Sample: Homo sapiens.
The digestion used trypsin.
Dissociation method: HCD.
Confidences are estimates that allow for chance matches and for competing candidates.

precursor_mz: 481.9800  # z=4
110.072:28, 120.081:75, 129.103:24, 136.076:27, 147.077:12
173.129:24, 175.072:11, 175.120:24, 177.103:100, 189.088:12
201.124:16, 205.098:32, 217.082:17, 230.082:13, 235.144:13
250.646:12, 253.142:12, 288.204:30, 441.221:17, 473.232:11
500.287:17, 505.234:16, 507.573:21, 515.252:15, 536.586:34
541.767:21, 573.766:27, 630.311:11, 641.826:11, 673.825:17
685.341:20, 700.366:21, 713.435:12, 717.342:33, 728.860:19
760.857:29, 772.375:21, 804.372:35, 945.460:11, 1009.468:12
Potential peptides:
  GFLSSSSLHGHM[Oxidation]QVHER (probable, 90%)
Chemical formula: C81H125N27O26S
Monoisotopic mass: 1923.9010 Da
Share of listed intensity explained: 73%
Backbone bonds with an ion: 10 of 16
Species: Homo sapiens
Precursor neutral mass: 1923.891 Da
Ion assignments: {"a2": 177.10, "Imm-F": 120.08, "y14++": 804.37, "y14+++": 536.59, "y12++": 717.34, "b2": 205.10, "y13++": 760.86, "Imm-H": 110.07, "y9++": 573.77, "int. LS-CO": 173.13, "y1": 175.12, "y14-CH4SO++": 772.38, "y9-CH4SO++": 541.77, "y13+++": 507.57, "y12-CH4SO++": 685.34, "y13-CH4SO++": 728.86, "y11++": 673.83, "y3": 441.22, "int. LS": 201.12, "y8++": 505.23, "int. SS-CO": 147.08, "y8": 1009.47, "y10++": 630.31, "int. SS": 175.07, "y11-CH4SO++": 641.83}